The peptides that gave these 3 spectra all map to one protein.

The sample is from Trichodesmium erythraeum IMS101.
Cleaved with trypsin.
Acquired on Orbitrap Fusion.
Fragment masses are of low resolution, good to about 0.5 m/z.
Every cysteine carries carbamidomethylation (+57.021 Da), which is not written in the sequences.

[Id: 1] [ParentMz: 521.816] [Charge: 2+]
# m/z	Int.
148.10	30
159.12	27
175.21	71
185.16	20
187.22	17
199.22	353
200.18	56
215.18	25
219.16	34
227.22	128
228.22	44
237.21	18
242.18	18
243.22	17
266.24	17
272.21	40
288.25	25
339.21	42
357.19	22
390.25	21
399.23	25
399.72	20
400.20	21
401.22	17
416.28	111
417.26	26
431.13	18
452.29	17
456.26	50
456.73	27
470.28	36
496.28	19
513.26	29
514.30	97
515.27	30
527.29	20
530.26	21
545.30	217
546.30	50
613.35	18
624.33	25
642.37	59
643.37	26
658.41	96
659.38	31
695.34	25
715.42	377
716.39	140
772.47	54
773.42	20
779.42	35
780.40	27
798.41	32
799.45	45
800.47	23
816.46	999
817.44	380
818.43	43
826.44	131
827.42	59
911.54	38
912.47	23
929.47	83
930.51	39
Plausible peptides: {"LLTGLEQIR": "confident, 99%"}
Interpreted peaks: 175.21 -> y1 | 288.25 -> y2 | 416.28 -> y3 | 545.30 -> y4 | 658.41 -> y5 | 715.42 -> y6 | 816.46 -> y7 | 929.47 -> y8 | 227.22 -> b2 | 399.23 -> y3-17 | 527.29 -> y4-18 | 798.41 -> y7-18 | 799.45 -> y7-17 | 911.54 -> y8-18 | 199.22 -> a2 | 417.26 -> y3 13C | 546.30 -> y4 13C | 659.38 -> y5 13C | 716.39 -> y6 13C | 800.47 -> y7-17 13C | 817.44 -> y7 13C | 930.51 -> y8 13C

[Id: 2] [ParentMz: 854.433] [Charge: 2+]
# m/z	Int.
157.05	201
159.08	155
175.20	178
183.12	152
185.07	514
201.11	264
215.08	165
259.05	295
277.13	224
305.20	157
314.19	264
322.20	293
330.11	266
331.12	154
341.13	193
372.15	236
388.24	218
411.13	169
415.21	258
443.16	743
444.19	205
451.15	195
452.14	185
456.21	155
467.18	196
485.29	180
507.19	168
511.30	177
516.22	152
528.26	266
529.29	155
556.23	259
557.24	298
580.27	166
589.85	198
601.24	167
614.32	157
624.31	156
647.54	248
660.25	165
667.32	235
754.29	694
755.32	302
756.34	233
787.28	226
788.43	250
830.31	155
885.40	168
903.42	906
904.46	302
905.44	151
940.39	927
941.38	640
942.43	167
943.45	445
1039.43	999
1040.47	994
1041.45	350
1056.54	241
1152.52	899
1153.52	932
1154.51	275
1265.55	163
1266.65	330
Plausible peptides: {"LAEEIIVWSSEEFR": "confident, 99%"}
Interpreted peaks: 175.20 -> y1 | 322.20 -> y2 | 451.15 -> y3 | 580.27 -> y4 | 667.32 -> y5 | 754.29 -> y6 | 940.39 -> y7 | 1039.43 -> y8 | 1152.52 -> y9 | 1265.55 -> y10 | 185.07 -> b2 | 314.19 -> b3 | 443.16 -> b4 | 556.23 -> b5 | 415.21 -> a4 | 528.26 -> a5 | 157.05 -> a2 or y1-18 | 159.08 -> Imm-W | 444.19 -> b4 13C | 755.32 -> y6 13C | 941.38 -> y7 13C

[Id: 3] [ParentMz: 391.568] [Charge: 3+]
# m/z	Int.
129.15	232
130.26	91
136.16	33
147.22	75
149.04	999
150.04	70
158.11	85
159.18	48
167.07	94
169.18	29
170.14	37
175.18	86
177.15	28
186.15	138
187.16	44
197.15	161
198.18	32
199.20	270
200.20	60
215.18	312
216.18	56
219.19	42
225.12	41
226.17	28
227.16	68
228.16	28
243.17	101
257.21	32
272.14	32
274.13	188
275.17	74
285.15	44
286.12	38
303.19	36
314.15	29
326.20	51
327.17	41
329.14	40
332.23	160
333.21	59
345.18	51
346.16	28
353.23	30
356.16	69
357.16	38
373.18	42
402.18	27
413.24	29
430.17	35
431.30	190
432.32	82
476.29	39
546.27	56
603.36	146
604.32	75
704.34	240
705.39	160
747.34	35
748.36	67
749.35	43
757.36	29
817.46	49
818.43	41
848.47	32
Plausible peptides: {"LIEITGDVGKK": "confident, 99%"}
Interpreted peaks: 147.22 -> y1 | 332.23 -> y3 | 167.07 -> y3^2 | 431.30 -> y4 | 546.27 -> y5 | 274.13 -> y5^2 | 603.36 -> y6 | 704.34 -> y7 | 817.46 -> y8 | 227.16 -> b2 | 356.16 -> b3 | 257.21 -> y2-18 | 199.20 -> a2 | 129.15 -> y1-18 or y2-18^2 | 604.32 -> y6 13C

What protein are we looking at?
Argininosuccinate lyase (argH, Q118A3).

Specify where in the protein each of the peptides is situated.
LLTGLEQIR (62-70), LIEITGDVGKK (95-105), LAEEIIVWSSEEFR (255-268).

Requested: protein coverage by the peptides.
They account for 34 of the protein's 463 residues (7%).